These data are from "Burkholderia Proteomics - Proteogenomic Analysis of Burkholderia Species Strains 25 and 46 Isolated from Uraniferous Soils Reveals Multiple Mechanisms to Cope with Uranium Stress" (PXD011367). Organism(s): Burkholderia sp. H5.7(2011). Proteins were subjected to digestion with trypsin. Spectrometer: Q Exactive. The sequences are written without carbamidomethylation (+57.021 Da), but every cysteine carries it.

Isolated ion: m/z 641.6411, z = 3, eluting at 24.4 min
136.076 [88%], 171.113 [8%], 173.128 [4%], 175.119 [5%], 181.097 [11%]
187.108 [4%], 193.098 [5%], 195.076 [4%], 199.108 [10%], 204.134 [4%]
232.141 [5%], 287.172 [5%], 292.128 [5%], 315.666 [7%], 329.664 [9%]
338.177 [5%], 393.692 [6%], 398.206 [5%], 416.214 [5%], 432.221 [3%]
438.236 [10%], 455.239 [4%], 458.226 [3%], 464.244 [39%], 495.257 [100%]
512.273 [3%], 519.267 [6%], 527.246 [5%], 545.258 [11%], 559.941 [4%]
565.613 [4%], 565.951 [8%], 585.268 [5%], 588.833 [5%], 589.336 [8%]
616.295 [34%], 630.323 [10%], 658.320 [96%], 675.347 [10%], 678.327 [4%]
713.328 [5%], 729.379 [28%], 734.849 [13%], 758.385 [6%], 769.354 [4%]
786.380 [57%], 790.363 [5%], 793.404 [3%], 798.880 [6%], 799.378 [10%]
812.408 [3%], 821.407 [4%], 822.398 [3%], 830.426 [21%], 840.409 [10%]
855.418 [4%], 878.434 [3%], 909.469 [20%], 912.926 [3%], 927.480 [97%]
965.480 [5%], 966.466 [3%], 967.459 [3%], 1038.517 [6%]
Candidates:
1. GRQDGAHVHSTVFSPDGR (90%)
PTMs: none
Molecular formula: C80H123N29O27
Error: -6.7 ppm
Observed mass: 1921.901 Da
Peak annotations:
- y1, 175.119
- y2, 232.141
- b6, 585.268
- y6, 678.327
- b8, 821.407
- y16++, 855.418
- y8, 878.434
- y9, 965.480